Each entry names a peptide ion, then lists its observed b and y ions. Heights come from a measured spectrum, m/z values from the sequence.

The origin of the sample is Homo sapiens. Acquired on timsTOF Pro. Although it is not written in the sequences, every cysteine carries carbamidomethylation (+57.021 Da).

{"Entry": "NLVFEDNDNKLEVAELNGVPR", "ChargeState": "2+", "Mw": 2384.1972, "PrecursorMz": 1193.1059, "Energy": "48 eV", "ms2": [[327.203, 100.0, "b3"], [542.305, 11.1, "y5"], [718.341, 80.2, "b6"], [855.468, 82.7, "y8"], [947.411, 96.3, "b8"]]}

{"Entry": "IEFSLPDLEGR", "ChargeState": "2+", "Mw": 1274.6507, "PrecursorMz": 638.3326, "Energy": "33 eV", "ms2": [[243.134, 52.7, "b2"], [361.183, 43.5, "y3"], [390.202, 47.3, "b3"], [474.267, 30.4, "y4"], [477.234, 66.3, "b4"], [589.294, 28.8, "y5"], [686.347, 100.0, "y6"], [687.371, 76.6, "b6"], [799.431, 37.5, "y7"], [802.398, 45.1, "b7"], [886.463, 78.3, "y8"], [1033.531, 92.4, "y9"], [1162.574, 32.1, "y10"]]}

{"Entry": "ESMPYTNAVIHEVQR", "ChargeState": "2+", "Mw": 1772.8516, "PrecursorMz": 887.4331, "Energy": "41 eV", "ms2": [[531.289, 31.1, "y4"], [668.347, 100.0, "y5"], [781.432, 74.8, "y6"], [1065.580, 31.1, "y9"], [1166.628, 63.1, "y10"]]}

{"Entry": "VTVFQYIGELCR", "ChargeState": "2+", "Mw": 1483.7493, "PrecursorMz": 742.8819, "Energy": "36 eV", "ms2": [[447.260, 82.4, "b4"], [634.298, 55.9, "y5"], [738.382, 73.5, "b6"], [747.382, 69.6, "y6"], [910.445, 100.0, "y7"], [1038.504, 59.8, "y8"], [1185.572, 18.6, "y9"], [1284.641, 50.0, "y10"]]}

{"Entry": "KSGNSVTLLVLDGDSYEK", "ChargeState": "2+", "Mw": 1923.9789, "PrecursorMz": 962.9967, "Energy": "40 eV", "ms2": [[526.251, 58.4, "y4"], [573.299, 60.2, "b6"], [698.299, 49.6, "y6"], [900.515, 100.0, "b9"], [926.410, 55.8, "y8"], [999.583, 94.7, "b10"], [1399.743, 33.6, "b14"]]}

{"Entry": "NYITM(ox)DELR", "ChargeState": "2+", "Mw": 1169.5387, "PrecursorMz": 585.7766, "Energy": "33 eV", "ms2": [[288.203, 40.0, "y2"], [391.198, 61.8, "b3"], [417.246, 80.9, "y3"], [532.273, 69.1, "y4"], [679.308, 30.4, "y5"], [780.356, 100.0, "y6"], [893.440, 51.4, "y7"]]}

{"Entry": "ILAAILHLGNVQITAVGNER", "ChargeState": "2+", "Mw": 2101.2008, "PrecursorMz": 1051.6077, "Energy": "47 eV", "ms2": [[369.250, 90.1, "b4"], [482.334, 100.0, "b5"], [595.418, 94.7, "b6"], [732.477, 53.0, "b7"], [845.561, 39.4, "b8"], [902.582, 55.3, "b9"], [1257.655, 63.6, "y12"], [1370.739, 37.9, "y13"], [1507.798, 43.2, "y14"]]}

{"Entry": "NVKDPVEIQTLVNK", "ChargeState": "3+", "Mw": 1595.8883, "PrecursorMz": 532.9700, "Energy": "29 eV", "ms2": [[261.156, 30.6, "y2"], [327.184, 42.6, "b6++"], [360.224, 66.1, "y3"], [391.706, 86.9, "b7++"], [408.253, 16.4, "y7++"], [457.241, 95.6, "b4"], [473.308, 41.5, "y4"], [554.293, 79.2, "b5"], [562.801, 78.7, "b10++"], [574.356, 100.0, "y5"], [653.362, 33.9, "b6"], [692.396, 69.9, "y12++"], [702.414, 95.1, "y6"], [782.404, 36.6, "b7"], [815.499, 49.7, "y7"], [895.488, 5.5, "b8"], [944.541, 31.7, "y8"], [1237.679, 42.6, "b11"]]}

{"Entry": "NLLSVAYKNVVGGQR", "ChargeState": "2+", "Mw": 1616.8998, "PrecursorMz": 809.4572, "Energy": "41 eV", "ms2": [[228.134, 33.8, "b2"], [303.178, 43.0, "y2"], [341.218, 34.3, "b3"], [428.250, 57.5, "b4"], [527.319, 31.9, "b5"], [598.356, 57.5, "b6"], [615.357, 45.9, "y6"], [857.495, 100.0, "y8"], [1020.559, 66.2, "y9"], [1091.596, 35.7, "y10"], [1190.664, 28.0, "y11"], [1277.696, 30.0, "y12"], [1390.780, 23.7, "y13"]]}

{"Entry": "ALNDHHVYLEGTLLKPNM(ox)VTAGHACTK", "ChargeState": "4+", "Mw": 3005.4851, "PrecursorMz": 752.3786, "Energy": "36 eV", "ms2": [[248.160, 44.7, "y2"], [394.196, 51.9, "b7++"], [408.191, 26.0, "y3"], [414.198, 43.0, "b4"], [423.200, 52.3, "y8++"], [475.728, 47.7, "b8++"], [479.228, 31.5, "y4"], [532.270, 67.7, "b9++"], [551.257, 20.0, "b5"], [596.791, 53.6, "b10++"], [651.800, 36.6, "y12++"], [673.309, 28.1, "y6"], [675.826, 55.8, "b12++"], [688.316, 100.0, "b6"], [715.848, 37.0, "y13++"], [732.367, 70.2, "b13++"], [744.346, 24.7, "y7"], [772.390, 37.5, "y14++"], [787.385, 75.7, "b7"], [788.910, 37.5, "b14++"], [828.932, 39.2, "y15++"], [845.393, 18.3, "y8"], [852.957, 36.2, "b15++"], [879.456, 38.7, "y16++"], [907.966, 36.2, "y17++"], [944.462, 40.0, "y9"], [950.448, 18.3, "b8"], [1029.030, 38.3, "y19++"], [1063.532, 40.0, "b9"], [1081.557, 35.3, "b19++"], [1091.497, 49.4, "y10"], [1110.561, 39.2, "y20++"], [1430.688, 16.2, "y13"]]}